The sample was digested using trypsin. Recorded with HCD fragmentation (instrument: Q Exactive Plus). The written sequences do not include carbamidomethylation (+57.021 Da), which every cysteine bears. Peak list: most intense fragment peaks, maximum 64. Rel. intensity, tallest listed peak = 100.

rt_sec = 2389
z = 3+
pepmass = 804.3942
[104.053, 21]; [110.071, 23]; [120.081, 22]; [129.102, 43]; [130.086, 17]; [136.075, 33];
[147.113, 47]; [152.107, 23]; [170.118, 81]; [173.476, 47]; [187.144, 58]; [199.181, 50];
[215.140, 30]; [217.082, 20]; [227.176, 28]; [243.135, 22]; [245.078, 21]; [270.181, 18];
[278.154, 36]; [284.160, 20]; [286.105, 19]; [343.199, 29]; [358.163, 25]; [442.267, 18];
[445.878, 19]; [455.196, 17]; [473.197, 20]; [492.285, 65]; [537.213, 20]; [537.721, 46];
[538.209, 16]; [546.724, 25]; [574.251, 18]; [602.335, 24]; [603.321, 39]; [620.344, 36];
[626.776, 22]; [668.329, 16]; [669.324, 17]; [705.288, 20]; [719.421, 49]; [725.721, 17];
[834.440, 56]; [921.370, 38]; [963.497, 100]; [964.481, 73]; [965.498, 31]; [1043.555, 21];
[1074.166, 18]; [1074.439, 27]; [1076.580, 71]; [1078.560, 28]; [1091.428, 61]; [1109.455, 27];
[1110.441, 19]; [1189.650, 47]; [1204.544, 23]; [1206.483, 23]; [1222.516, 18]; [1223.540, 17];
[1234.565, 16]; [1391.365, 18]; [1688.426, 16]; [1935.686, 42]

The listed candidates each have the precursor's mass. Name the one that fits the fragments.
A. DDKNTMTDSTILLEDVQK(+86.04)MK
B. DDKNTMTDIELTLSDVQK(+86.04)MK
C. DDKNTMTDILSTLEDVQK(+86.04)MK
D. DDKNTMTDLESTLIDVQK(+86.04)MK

Which one? A, DDKNTMTDSTILLEDVQK(+86.04)MK.

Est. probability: 0.90
Marked peaks: imm M (104.053) | y1-H2O (129.102) | y1-NH3 (130.086) | y1 (147.113) | y2 (278.154) | internal-LED (358.163) | internal-VQK(+86.04) (442.267) | b4-H2O (455.196) | b4 (473.197) | y3 (492.285) | b5 (574.251) | y4-H2O (602.335) | y4-NH3 (603.321) | y4 (620.344) | b6 (705.288) | y5 (719.421) | y6 (834.440) | b8 (921.370) | y7 (963.497) | y8 (1076.580) | b10-H2O (1091.428) | b10 (1109.455) | y9 (1189.650) | b11 (1222.516)